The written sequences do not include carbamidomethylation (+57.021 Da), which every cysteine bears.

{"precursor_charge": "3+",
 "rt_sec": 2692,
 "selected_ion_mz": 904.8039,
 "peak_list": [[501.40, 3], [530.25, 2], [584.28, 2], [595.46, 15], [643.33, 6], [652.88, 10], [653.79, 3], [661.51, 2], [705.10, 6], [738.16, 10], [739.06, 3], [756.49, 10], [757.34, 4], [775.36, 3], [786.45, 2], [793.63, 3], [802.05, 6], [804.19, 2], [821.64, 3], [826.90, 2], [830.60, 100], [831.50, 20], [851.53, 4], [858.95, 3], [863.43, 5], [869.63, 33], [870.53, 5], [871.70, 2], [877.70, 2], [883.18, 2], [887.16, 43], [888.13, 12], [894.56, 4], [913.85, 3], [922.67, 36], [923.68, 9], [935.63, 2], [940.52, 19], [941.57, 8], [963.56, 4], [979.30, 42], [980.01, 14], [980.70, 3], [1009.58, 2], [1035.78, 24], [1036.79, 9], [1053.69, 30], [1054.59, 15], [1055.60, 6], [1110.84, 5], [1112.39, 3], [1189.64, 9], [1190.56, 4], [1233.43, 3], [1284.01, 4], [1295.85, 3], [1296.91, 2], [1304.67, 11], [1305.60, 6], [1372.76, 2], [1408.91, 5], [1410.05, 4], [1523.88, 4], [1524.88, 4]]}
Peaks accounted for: 595.46 (y11^2+) | 652.88 (y12^2+) | 705.10 (b14^2+) | 738.16 (y14^2+) | 756.49 (b7) | 757.34 (b7 iso1) | 830.60 (y16^2+) | 851.53 (b8-H2O) | 869.63 (b8) | 870.53 (b8 iso1) | 887.16 (y17^2+) | 922.67 (y18^2+) | 940.52 (b9) | 941.57 (b9 iso1) | 963.56 (y9) | 979.30 (y19^2+) | 1035.78 (y20^2+) | 1053.69 (b10) | 1054.59 (b10 iso1) | 1110.84 (b11) | 1189.64 (y11) | 1190.56 (y11 iso1) | 1295.85 (b13) | 1296.91 (b13 iso1) | 1304.67 (y12) | 1305.60 (y12 iso1) | 1408.91 (b14) | 1410.05 (b14 iso1) | 1523.88 (b15) | 1524.88 (b15 iso1)
Proposed peptides: {"IDVDTVILAIGQGIDPEGMDGLELTK": "45%", "IDVDTVILAIGQGIDPEGMDGIELTK": "45%"}

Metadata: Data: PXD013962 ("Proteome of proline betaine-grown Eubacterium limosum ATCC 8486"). The sample under study is from Eubacterium limosum. Anaerobic cultures harvested at OD600 0.45; cryogrinding, RIPA and urea/thiourea lysis, TCA precipitation, trypsin digestion; 2D LC (high-pH C18, 8 fractions, then low-pH C18) on Orbitrap Fusion with CID/ETD ion-trap MS2. Conditions of this sample: strain: ATCC 8486; material: cells; medium: defined medium with 50 mM proline betaine; treatment: growth substrate proline betaine. The peptides result from digestion with trypsin. Instrument | Orbitrap Fusion. Fragment masses are of low resolution, good to about 0.5 m/z.